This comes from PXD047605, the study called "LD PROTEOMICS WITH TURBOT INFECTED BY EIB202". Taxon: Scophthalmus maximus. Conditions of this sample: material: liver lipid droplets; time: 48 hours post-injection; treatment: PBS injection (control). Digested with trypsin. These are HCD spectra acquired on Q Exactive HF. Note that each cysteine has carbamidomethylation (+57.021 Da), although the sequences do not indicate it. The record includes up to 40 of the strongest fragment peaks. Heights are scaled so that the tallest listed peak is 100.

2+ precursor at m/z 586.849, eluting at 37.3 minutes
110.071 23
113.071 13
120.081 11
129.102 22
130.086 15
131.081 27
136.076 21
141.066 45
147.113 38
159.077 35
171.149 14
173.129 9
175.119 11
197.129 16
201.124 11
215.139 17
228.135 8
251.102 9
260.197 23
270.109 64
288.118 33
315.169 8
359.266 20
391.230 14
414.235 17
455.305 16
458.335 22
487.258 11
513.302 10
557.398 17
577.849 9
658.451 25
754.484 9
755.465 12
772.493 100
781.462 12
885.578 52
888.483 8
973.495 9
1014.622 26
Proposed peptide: GTEINTVVVLK
Confidence: 0.99
Modifications: none
Formula: C52H93N13O17
Monoisotopic mass: 1171.6812 Da
Protein match: Eukaryotic translation initiation factor 3 subunit C (eif3c, A0A2U9CM80)
Taxon: Scophthalmus maximus
Observed mass: 1171.683 Da
Residues whose order the peaks leave open: G1-T2
What each peak is: y1 +K = 147.113 | y2 +L = 260.197 | y3 +V = 359.266 | y4 +V = 458.335 | y5 +V = 557.398 | y6 +T = 658.451 | y7 +N = 772.493 | y8 +I = 885.578 | y9 +E = 1014.622 | b2 +GT = 159.077 | b3 +E = 288.118 | y1-H2O = 129.102 | y1-NH3 = 130.086 | y7-H2O = 754.484 | y7-NH3 = 755.465 | b2-H2O = 141.066 | b3-H2O = 270.109 | a2 = 131.081 | prec-H2O^2 = 577.849 | TV-CO internal = 173.129 | TV internal = 201.124 | IN internal = 228.135 | NTV internal = 315.169 | NTVV internal = 414.235